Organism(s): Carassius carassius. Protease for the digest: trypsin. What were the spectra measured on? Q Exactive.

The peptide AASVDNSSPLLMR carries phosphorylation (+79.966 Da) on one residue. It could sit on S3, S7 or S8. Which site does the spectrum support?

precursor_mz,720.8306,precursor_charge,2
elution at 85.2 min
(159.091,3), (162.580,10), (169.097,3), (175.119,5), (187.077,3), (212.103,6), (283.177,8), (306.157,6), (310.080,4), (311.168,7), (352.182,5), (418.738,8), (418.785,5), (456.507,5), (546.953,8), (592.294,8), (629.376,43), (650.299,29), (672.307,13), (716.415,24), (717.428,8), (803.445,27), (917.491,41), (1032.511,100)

S3 carries the modification: AAS(+79.97)VDNSSPLLMR. A modification at S3 accounts for y7 at 803.445, y8 at 917.491 and y9 at 1032.511, whereas one at S7 does not. Checked against y7 at 803.445, y8 at 917.491 and y9 at 1032.511: S3 fits, no fit for S8.

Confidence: secure
Fragment assignments:
mz,ion
175.119,y1
306.157,y2
629.376,y5
716.415,y6
803.445,y7
917.491,y8
1032.511,y9
310.080,b3
212.103,b3-H3PO4
311.168,b4-H3PO4